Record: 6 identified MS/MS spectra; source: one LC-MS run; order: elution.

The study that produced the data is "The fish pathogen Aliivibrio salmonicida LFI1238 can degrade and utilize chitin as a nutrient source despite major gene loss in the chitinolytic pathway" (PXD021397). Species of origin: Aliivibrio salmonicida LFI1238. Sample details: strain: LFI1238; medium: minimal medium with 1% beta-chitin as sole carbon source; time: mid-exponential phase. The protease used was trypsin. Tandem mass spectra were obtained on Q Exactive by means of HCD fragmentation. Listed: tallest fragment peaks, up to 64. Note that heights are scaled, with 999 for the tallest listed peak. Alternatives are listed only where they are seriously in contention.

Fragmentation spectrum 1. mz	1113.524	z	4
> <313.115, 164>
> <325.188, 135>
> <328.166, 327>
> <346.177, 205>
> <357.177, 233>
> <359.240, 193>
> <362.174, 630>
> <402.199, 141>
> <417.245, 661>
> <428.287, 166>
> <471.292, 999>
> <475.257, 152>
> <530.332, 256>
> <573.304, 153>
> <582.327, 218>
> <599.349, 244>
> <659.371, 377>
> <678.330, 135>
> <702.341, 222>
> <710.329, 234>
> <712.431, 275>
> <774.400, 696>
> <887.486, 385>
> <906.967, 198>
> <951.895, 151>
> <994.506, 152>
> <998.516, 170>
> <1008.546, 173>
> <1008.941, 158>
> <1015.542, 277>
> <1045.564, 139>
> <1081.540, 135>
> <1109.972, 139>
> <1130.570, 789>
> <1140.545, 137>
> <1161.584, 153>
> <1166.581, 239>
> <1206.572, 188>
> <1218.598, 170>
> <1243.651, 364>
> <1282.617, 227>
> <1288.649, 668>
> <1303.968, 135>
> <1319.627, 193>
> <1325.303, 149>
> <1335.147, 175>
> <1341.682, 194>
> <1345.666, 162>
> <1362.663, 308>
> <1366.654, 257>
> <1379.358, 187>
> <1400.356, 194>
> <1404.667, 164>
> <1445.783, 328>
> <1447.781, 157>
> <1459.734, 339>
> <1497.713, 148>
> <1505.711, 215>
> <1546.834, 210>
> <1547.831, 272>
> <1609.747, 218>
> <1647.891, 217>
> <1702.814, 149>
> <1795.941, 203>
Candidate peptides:
1. IQSGGC[Carbamidomethyl]AIHC[Carbamidomethyl]QDC[Carbamidomethyl]SISQLC[Carbamidomethyl]IPFTLNESELDQLDEIIER selected as M+2	85%
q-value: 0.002; Taxon: Aliivibrio salmonicida
Matched peaks:
> <313.115, 164> [?]
> <325.188, 135> [?]
> <328.166, 327> [internal PFT-H2O]
> <346.177, 205> [internal PFT]
> <357.177, 233> [internal LNE]
> <359.240, 193> [?]
> <362.174, 630> [?]
> <402.199, 141> [?]
> <417.245, 661> [y3]
> <428.287, 166> [?]
> <471.292, 999> [?]
> <475.257, 152> [?]
> <530.332, 256> [y4]
> <573.304, 153> [internal PFTLN]
> <582.327, 218> [?]
> <599.349, 244> [?]
> <659.371, 377> [y5]
> <678.330, 135> [y11-NH3^2+]
> <702.341, 222> [internal PFTLNE]
> <710.329, 234> [?]
> <712.431, 275> [?]
> <774.400, 696> [y6]
> <887.486, 385> [y7]
> <906.967, 198> [?]
> <951.895, 151> [b17^2+]
> <994.506, 152> [?]
> <998.516, 170> [y8-NH3]
> <1008.546, 173> [?]
> <1008.941, 158> [?]
> <1015.542, 277> [y8]
> <1045.564, 139> [?]
> <1081.540, 135> [?]
> <1109.972, 139> [?]
> <1130.570, 789> [y9]
> <1140.545, 137> [?]
> <1161.584, 153> [?]
> <1166.581, 239> [?]
> <1206.572, 188> [?]
> <1218.598, 170> [?]
> <1243.651, 364> [y10]
> <1282.617, 227> [?]
> <1288.649, 668> [?]
> <1303.968, 135> [?]
> <1319.627, 193> [?]
> <1325.303, 149> [?]
> <1335.147, 175> [?]
> <1341.682, 194> [?]
> <1345.666, 162> [?]
> <1362.663, 308> [?]
> <1366.654, 257> [?]
> <1379.358, 187> [?]
> <1400.356, 194> [?]
> <1404.667, 164> [?]
> <1445.783, 328> [?]
> <1447.781, 157> [?]
> <1459.734, 339> [y12]
> <1497.713, 148> [?]
> <1505.711, 215> [?]
> <1546.834, 210> [?]
> <1547.831, 272> [?]
> <1609.747, 218> [?]
> <1647.891, 217> [?]
> <1702.814, 149> [y14]
> <1795.941, 203> [?]

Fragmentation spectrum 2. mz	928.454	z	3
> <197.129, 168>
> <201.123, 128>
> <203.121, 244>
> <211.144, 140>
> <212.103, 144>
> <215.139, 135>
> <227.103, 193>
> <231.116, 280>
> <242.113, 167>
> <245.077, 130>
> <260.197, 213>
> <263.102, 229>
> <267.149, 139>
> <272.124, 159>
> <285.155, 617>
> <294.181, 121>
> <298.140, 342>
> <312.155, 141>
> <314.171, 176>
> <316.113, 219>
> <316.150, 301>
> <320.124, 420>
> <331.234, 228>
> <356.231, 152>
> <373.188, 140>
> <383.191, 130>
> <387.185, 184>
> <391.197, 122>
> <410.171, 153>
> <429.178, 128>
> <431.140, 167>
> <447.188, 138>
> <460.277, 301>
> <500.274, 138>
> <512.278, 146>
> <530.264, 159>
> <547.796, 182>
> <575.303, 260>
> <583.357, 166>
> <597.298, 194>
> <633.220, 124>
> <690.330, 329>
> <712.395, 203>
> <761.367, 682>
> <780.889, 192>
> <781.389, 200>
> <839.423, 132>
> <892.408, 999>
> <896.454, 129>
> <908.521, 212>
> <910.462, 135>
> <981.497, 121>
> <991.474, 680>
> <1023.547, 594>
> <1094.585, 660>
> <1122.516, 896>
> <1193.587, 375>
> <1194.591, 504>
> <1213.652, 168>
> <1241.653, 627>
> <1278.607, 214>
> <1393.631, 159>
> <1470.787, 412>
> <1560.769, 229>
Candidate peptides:
1. LAELREPVDAFFDGVMVMADDEALK selected as M+2	99%
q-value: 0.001; Taxon: Aliivibrio salmonicida
Matched peaks:
> <197.129, 168> [internal PV]
> <201.123, 128> [?]
> <203.121, 244> [internal VM-CO]
> <211.144, 140> [?]
> <212.103, 144> [?]
> <215.139, 135> [?]
> <227.103, 193> [internal EP]
> <231.116, 280> [internal VM]
> <242.113, 167> [?]
> <245.077, 130> [internal DE]
> <260.197, 213> [y2]
> <263.102, 229> [internal FD]
> <267.149, 139> [?]
> <272.124, 159> [internal DGV]
> <285.155, 617> [?]
> <294.181, 121> [?]
> <298.140, 342> [?]
> <312.155, 141> [internal PVD]
> <314.171, 176> [b3]
> <316.113, 219> [internal DEA]
> <316.150, 301> [?]
> <320.124, 420> [internal FDG]
> <331.234, 228> [y3]
> <356.231, 152> [?]
> <373.188, 140> [?]
> <383.191, 130> [internal PVDA]
> <387.185, 184> [?]
> <391.197, 122> [?]
> <410.171, 153> [internal FFD]
> <429.178, 128> [?]
> <431.140, 167> [internal ADDE]
> <447.188, 138> [?]
> <460.277, 301> [y4]
> <500.274, 138> [?]
> <512.278, 146> [b9^2+]
> <530.264, 159> [internal PVDAF]
> <547.796, 182> [b10^2+]
> <575.303, 260> [y5]
> <583.357, 166> [b5]
> <597.298, 194> [?]
> <633.220, 124> [?]
> <690.330, 329> [y6]
> <712.395, 203> [b6]
> <761.367, 682> [y7]
> <780.889, 192> [b14^2+]
> <781.389, 200> [b14^2+ M+1]
> <839.423, 132> [?]
> <892.408, 999> [y8]
> <896.454, 129> [?]
> <908.521, 212> [b8]
> <910.462, 135> [?]
> <981.497, 121> [?]
> <991.474, 680> [y9]
> <1023.547, 594> [b9]
> <1094.585, 660> [b10]
> <1122.516, 896> [y10]
> <1193.587, 375> [?]
> <1194.591, 504> [?]
> <1213.652, 168> [a11]
> <1241.653, 627> [b11]
> <1278.607, 214> [y12]
> <1393.631, 159> [y13]
> <1470.787, 412> [?]
> <1560.769, 229> [b14]

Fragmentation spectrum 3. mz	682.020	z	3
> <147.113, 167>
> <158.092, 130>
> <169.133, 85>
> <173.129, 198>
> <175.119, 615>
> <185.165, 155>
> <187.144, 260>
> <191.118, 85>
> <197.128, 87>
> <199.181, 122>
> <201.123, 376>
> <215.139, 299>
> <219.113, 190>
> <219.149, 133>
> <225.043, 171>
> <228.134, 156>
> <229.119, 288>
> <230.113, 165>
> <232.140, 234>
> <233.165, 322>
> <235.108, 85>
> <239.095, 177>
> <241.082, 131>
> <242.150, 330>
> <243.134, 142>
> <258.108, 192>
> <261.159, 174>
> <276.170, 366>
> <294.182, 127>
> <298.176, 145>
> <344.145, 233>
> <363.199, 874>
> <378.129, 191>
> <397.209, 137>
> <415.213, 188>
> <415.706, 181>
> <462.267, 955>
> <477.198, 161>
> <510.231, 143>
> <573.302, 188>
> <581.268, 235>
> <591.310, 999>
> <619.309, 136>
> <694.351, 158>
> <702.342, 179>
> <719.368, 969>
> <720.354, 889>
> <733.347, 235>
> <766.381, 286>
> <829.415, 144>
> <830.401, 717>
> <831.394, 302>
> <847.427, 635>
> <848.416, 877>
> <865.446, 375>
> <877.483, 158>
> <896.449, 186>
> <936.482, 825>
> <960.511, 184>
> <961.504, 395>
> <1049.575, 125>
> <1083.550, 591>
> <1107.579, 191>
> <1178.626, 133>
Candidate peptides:
1. FKIDDFVAFLQQEVSTR selected as M+1	90%
Taxon: Aliivibrio salmonicida
Matched peaks:
> <147.113, 167> [?]
> <158.092, 130> [y1-NH3]
> <169.133, 85> [?]
> <173.129, 198> [?]
> <175.119, 615> [y1]
> <185.165, 155> [?]
> <187.144, 260> [?]
> <191.118, 85> [internal AF-CO]
> <197.128, 87> [?]
> <199.181, 122> [?]
> <201.123, 376> [internal ID-CO]
> <215.139, 299> [?]
> <219.113, 190> [internal AF]
> <219.149, 133> [?]
> <225.043, 171> [?]
> <228.134, 156> [?]
> <229.119, 288> [internal ID]
> <230.113, 165> [internal QE-CO]
> <232.140, 234> [?]
> <233.165, 322> [internal FL-CO]
> <235.108, 85> [?]
> <239.095, 177> [?]
> <241.082, 131> [?]
> <242.150, 330> [internal LQ]
> <243.134, 142> [?]
> <258.108, 192> [internal QE]
> <261.159, 174> [internal FL]
> <276.170, 366> [b2]
> <294.182, 127> [?]
> <298.176, 145> [?]
> <344.145, 233> [internal IDD]
> <363.199, 874> [y3]
> <378.129, 191> [internal DDF]
> <397.209, 137> [?]
> <415.213, 188> [y7-H2O^2+]
> <415.706, 181> [y7-NH3^2+]
> <462.267, 955> [y4]
> <477.198, 161> [internal DDFV]
> <510.231, 143> [?]
> <573.302, 188> [y5-H2O]
> <581.268, 235> [?]
> <591.310, 999> [y5]
> <619.309, 136> [b5]
> <694.351, 158> [?]
> <702.342, 179> [y6-NH3]
> <719.368, 969> [y6]
> <720.354, 889> [?]
> <733.347, 235> [?]
> <766.381, 286> [b6]
> <829.415, 144> [y7-H2O]
> <830.401, 717> [y7-NH3]
> <831.394, 302> [?]
> <847.427, 635> [y7]
> <848.416, 877> [b7-NH3]
> <865.446, 375> [b7]
> <877.483, 158> [?]
> <896.449, 186> [?]
> <936.482, 825> [b8]
> <960.511, 184> [y8]
> <961.504, 395> [?]
> <1049.575, 125> [?]
> <1083.550, 591> [b9]
> <1107.579, 191> [y9]
> <1178.626, 133> [y10]

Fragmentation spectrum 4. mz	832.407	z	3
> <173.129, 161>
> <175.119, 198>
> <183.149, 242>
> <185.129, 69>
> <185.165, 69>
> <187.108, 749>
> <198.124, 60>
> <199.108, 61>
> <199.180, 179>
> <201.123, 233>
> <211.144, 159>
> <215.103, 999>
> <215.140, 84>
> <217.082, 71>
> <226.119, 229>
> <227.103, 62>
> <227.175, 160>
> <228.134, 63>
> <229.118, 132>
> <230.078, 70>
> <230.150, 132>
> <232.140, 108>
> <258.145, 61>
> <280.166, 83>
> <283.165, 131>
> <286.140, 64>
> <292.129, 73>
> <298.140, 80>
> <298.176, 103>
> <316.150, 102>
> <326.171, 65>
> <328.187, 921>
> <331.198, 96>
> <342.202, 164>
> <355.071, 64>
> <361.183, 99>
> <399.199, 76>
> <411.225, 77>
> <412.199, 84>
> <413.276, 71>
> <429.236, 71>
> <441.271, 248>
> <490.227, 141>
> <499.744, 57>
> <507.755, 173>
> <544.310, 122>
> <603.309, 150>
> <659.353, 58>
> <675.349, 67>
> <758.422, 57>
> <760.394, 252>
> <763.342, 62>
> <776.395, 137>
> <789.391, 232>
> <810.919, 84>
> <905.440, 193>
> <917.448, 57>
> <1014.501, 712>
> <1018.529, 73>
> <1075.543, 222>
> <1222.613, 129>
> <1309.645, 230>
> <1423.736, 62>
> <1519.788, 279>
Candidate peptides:
1. VMGFDNVYVLDGGLPQWIEEGR selected as M+1	90%
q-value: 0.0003; Taxon: Aliivibrio salmonicida
Matched peaks:
> <173.129, 161> [?]
> <175.119, 198> [y1]
> <183.149, 242> [?]
> <185.129, 69> [?]
> <185.165, 69> [?]
> <187.108, 749> [?]
> <198.124, 60> [?]
> <199.108, 61> [?]
> <199.180, 179> [?]
> <201.123, 233> [?]
> <211.144, 159> [?]
> <215.103, 999> [?]
> <215.140, 84> [?]
> <217.082, 71> [?]
> <226.119, 229> [?]
> <227.103, 62> [?]
> <227.175, 160> [?]
> <228.134, 63> [?]
> <229.118, 132> [?]
> <230.078, 70> [?]
> <230.150, 132> [?]
> <232.140, 108> [y2]
> <258.145, 61> [?]
> <280.166, 83> [?]
> <283.165, 131> [?]
> <286.140, 64> [?]
> <292.129, 73> [?]
> <298.140, 80> [?]
> <298.176, 103> [?]
> <316.150, 102> [?]
> <326.171, 65> [?]
> <328.187, 921> [?]
> <331.198, 96> [?]
> <342.202, 164> [?]
> <355.071, 64> [?]
> <361.183, 99> [y3]
> <399.199, 76> [?]
> <411.225, 77> [?]
> <412.199, 84> [?]
> <413.276, 71> [?]
> <429.236, 71> [?]
> <441.271, 248> [?]
> <490.227, 141> [y4]
> <499.744, 57> [?]
> <507.755, 173> [y8^2+]
> <544.310, 122> [?]
> <603.309, 150> [y5]
> <659.353, 58> [?]
> <675.349, 67> [?]
> <758.422, 57> [?]
> <760.394, 252> [?]
> <763.342, 62> [b7]
> <776.395, 137> [y14-NH3^2+]
> <789.391, 232> [y6]
> <810.919, 84> [?]
> <905.440, 193> [?]
> <917.448, 57> [y7]
> <1014.501, 712> [y8]
> <1018.529, 73> [?]
> <1075.543, 222> [?]
> <1222.613, 129> [?]
> <1309.645, 230> [?]
> <1423.736, 62> [?]
> <1519.788, 279> [?]

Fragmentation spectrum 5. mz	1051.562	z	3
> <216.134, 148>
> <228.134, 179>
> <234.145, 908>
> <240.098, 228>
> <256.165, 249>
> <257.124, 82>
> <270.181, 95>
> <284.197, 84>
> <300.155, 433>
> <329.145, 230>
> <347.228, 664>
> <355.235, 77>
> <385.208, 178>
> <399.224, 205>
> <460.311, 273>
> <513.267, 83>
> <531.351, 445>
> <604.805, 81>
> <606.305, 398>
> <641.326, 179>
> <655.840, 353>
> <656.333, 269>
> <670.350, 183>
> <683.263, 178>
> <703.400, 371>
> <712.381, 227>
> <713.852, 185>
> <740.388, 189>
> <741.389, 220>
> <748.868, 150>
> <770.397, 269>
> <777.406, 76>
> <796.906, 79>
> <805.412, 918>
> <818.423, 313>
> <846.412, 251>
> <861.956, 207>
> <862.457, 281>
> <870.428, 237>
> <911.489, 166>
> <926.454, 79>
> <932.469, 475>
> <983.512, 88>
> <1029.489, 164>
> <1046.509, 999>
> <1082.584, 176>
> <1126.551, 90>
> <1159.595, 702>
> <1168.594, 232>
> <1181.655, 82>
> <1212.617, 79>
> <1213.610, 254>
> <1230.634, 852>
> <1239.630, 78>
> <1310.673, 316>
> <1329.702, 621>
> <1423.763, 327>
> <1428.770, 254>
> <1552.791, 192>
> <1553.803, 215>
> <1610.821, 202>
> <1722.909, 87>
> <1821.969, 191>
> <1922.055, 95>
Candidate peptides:
1. ALAEQQVEADRVIEGLVVALNNDGDALLSK selected as M+2	99%
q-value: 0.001; Taxon: Aliivibrio salmonicida
Matched peaks:
> <216.134, 148> [y2-H2O]
> <228.134, 179> [internal QV]
> <234.145, 908> [y2]
> <240.098, 228> [?]
> <256.165, 249> [b3]
> <257.124, 82> [internal QQ]
> <270.181, 95> [internal GLV]
> <284.197, 84> [internal VAL]
> <300.155, 433> [internal VEA]
> <329.145, 230> [internal AEQ]
> <347.228, 664> [y3]
> <355.235, 77> [?]
> <385.208, 178> [b4]
> <399.224, 205> [internal VIEG]
> <460.311, 273> [y4]
> <513.267, 83> [b5]
> <531.351, 445> [y5]
> <604.805, 81> [?]
> <606.305, 398> [b11^2+]
> <641.326, 179> [b6]
> <655.840, 353> [b12^2+]
> <656.333, 269> [?]
> <670.350, 183> [?]
> <683.263, 178> [?]
> <703.400, 371> [y7]
> <712.381, 227> [b13^2+]
> <713.852, 185> [?]
> <740.388, 189> [b7]
> <741.389, 220> [b7 M+1]
> <748.868, 150> [?]
> <770.397, 269> [?]
> <777.406, 76> [?]
> <796.906, 79> [b15-NH3^2+]
> <805.412, 918> [b15^2+]
> <818.423, 313> [y8]
> <846.412, 251> [?]
> <861.956, 207> [b16^2+]
> <862.457, 281> [b16^2+ M+1]
> <870.428, 237> [?]
> <911.489, 166> [b17^2+]
> <926.454, 79> [?]
> <932.469, 475> [y9]
> <983.512, 88> [?]
> <1029.489, 164> [y10-NH3]
> <1046.509, 999> [y10]
> <1082.584, 176> [?]
> <1126.551, 90> [?]
> <1159.595, 702> [y11]
> <1168.594, 232> [?]
> <1181.655, 82> [?]
> <1212.617, 79> [y12-H2O]
> <1213.610, 254> [y12-NH3]
> <1230.634, 852> [y12]
> <1239.630, 78> [?]
> <1310.673, 316> [b12]
> <1329.702, 621> [y13]
> <1423.763, 327> [b13]
> <1428.770, 254> [y14]
> <1552.791, 192> [b14]
> <1553.803, 215> [b14 M+1]
> <1610.821, 202> [?]
> <1722.909, 87> [b16]
> <1821.969, 191> [b17]
> <1922.055, 95> [y19-H2O]

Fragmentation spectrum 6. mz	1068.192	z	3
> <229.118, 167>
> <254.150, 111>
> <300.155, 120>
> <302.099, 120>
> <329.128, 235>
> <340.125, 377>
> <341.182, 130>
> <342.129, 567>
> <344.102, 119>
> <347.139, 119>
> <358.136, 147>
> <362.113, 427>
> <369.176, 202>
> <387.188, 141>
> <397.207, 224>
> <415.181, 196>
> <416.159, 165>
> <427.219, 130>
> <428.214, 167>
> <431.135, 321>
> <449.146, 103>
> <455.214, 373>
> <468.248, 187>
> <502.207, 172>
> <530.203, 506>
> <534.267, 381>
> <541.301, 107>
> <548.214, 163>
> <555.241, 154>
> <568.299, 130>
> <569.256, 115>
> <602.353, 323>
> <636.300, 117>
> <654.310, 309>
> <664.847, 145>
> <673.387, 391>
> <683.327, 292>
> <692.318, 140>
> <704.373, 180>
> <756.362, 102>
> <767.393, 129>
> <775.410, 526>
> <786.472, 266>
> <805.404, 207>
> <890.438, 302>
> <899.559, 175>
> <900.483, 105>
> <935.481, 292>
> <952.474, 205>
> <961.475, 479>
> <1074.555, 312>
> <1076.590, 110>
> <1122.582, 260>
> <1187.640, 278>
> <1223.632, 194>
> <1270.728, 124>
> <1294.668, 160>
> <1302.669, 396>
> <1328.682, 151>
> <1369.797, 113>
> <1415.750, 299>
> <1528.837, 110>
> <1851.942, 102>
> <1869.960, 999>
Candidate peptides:
1. NSC[Carbamidomethyl]SVIGEDLGTVPDEIIDLLADAGIHSYK selected as M+1	99%
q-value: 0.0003; Taxon: Aliivibrio salmonicida
Matched peaks:
> <229.118, 167> [internal DL]
> <254.150, 111> [?]
> <300.155, 120> [internal IGE]
> <302.099, 120> [internal GED]
> <329.128, 235> [internal C[Carbamidomethyl]SV-H2O]
> <340.125, 377> [?]
> <341.182, 130> [?]
> <342.129, 567> [internal PDE]
> <344.102, 119> [b3-H2O]
> <347.139, 119> [internal C[Carbamidomethyl]SV]
> <358.136, 147> [?]
> <362.113, 427> [b3]
> <369.176, 202> [?]
> <387.188, 141> [internal DLGT]
> <397.207, 224> [y3]
> <415.181, 196> [internal IGED]
> <416.159, 165> [?]
> <427.219, 130> [?]
> <428.214, 167> [?]
> <431.135, 321> [b4-H2O]
> <449.146, 103> [b4]
> <455.214, 373> [internal PDEI]
> <468.248, 187> [?]
> <502.207, 172> [?]
> <530.203, 506> [b5-H2O]
> <534.267, 381> [y4]
> <541.301, 107> [?]
> <548.214, 163> [b5]
> <555.241, 154> [?]
> <568.299, 130> [internal PDEII]
> <569.256, 115> [?]
> <602.353, 323> [?]
> <636.300, 117> [?]
> <654.310, 309> [?]
> <664.847, 145> [?]
> <673.387, 391> [?]
> <683.327, 292> [internal PDEIID]
> <692.318, 140> [?]
> <704.373, 180> [y6]
> <756.362, 102> [?]
> <767.393, 129> [?]
> <775.410, 526> [y7]
> <786.472, 266> [?]
> <805.404, 207> [?]
> <890.438, 302> [y8]
> <899.559, 175> [?]
> <900.483, 105> [?]
> <935.481, 292> [y17^2+]
> <952.474, 205> [?]
> <961.475, 479> [y9]
> <1074.555, 312> [y10]
> <1076.590, 110> [?]
> <1122.582, 260> [?]
> <1187.640, 278> [y11]
> <1223.632, 194> [?]
> <1270.728, 124> [?]
> <1294.668, 160> [?]
> <1302.669, 396> [y12]
> <1328.682, 151> [?]
> <1369.797, 113> [?]
> <1415.750, 299> [y13]
> <1528.837, 110> [y14]
> <1851.942, 102> [y17-H2O]
> <1869.960, 999> [y17]